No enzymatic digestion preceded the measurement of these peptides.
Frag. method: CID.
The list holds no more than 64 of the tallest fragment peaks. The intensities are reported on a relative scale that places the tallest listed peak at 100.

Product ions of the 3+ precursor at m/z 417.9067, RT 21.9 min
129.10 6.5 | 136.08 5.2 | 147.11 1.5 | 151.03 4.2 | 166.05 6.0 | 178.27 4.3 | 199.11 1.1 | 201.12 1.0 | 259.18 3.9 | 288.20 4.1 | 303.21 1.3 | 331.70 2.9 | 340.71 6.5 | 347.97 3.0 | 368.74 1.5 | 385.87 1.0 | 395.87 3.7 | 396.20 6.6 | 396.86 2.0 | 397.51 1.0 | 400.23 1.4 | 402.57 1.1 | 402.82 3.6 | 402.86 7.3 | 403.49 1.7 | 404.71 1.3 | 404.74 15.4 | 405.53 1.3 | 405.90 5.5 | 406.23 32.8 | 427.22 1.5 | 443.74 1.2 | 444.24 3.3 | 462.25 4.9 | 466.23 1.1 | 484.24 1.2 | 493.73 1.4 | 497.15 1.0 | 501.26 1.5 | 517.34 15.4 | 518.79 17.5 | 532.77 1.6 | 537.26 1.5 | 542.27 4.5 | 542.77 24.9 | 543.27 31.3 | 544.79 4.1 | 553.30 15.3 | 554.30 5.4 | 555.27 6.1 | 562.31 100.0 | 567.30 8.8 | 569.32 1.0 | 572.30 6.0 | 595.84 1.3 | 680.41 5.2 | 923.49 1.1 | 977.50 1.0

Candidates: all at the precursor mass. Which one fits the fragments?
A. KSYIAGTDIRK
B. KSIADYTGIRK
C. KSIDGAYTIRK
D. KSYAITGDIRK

The peptide is KSIDGAYTIRK (C). Tally of matched b and y ions: 5 for A, 7 for B, 15 for C and 5 for D.

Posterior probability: 0.99
Peak assignments: [(147.11, "y1"), (303.21, "y2"), (517.34, "y4"), (259.18, "y4²⁺"), (680.41, "y5"), (340.71, "y5²⁺"), (404.74, "y7²⁺"), (923.49, "y8"), (462.25, "y8²⁺"), (518.79, "y9²⁺"), (562.31, "y10²⁺"), (444.24, "b4"), (501.26, "b5"), (572.30, "b6"), (553.30, "b10²⁺"), (129.10, "y1-H2O"), (331.70, "y5-H2O²⁺"), (199.11, "b2-NH3"), (427.22, "b4-NH3"), (484.24, "b5-NH3"), (555.27, "b6-NH3"), (544.79, "b10-NH3²⁺"), (201.12, "int. SI"), (136.08, "Imm-Y")]